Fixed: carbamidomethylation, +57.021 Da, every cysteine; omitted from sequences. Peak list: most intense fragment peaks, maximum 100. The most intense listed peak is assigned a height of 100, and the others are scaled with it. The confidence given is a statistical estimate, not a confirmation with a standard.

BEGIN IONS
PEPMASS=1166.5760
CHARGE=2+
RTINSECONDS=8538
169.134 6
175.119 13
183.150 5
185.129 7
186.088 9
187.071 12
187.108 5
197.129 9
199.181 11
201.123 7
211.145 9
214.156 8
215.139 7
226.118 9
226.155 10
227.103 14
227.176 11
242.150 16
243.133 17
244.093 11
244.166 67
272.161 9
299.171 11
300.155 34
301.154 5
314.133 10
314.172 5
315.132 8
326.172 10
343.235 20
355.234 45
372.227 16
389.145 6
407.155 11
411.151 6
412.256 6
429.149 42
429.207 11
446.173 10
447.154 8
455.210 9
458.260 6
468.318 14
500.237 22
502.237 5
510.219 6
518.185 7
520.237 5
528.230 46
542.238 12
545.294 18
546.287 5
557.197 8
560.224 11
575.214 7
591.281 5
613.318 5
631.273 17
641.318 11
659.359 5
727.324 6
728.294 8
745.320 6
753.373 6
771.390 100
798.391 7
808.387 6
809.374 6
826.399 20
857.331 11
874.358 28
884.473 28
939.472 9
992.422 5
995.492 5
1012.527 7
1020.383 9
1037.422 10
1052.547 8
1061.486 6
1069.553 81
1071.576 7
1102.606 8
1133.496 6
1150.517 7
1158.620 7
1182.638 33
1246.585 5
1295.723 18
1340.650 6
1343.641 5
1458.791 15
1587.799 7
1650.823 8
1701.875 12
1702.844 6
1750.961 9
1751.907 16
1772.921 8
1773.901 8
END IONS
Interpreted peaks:
244.166  y2
343.235  y3
458.260  y4
545.294  y5
771.390  y7
884.473  y8
1012.527  y9
1069.553  y10
1182.638  y11
1295.723  y12
1458.791  y13
1701.875  y15
1772.921  y16
187.071  b2
300.155  b3
631.273  b6
745.320  b7
874.358  b8
1037.422  b9
1150.517  b10
226.155  y2-H2O
753.373  y7-H2O
995.492  y9-NH3
542.238  b5-H2O
728.294  b7-NH3
857.331  b8-NH3
1020.383  b9-NH3
1133.496  b10-NH3
1246.585  b11-NH3
272.161  a3
169.134  internal VP-CO
183.150  internal LP-CO
185.129  internal AI
186.088  internal AN
197.129  internal VP
199.181  internal LI-CO
211.145  internal LP
214.156  internal QL-CO
215.139  internal IE-CO
227.103  internal PE
227.176  internal LI
242.150  internal QL
243.133  internal IE
244.093  internal NE
299.171  internal IGQ
314.133  internal PES
314.172  internal AIE
315.132  internal ANE
389.145  internal NEY-H2O
407.155  internal NEY
412.256  internal LIGQ
446.173  internal EMAN
520.237  internal NEYL
528.230  internal PESDV
Call: DAIEMANEYLIGQLPESDVPK (99%)
Mods: none; Monoisotopic mass: 2331.1304 Da; Matched intensity: 66%; Bond coverage: 16 of 20; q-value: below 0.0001; Protein: Cytochrome b5 heme-binding domain-containing protein (cytb-5.2, O01816); Position in protein: 69-89; Protein's organism: Caenorhabditis elegans; Measured neutral mass: 2331.137 Da; Order not shown by the fragments: D1-A2, E4-M5, P15-E16, P20-K21

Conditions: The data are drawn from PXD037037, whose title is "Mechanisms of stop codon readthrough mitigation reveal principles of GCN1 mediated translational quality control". Species listed for the study: Caenorhabditis elegans and Homo sapiens. The peptides result from digestion with trypsin. MS2 spectra: HCD, acquired on Q Exactive HF.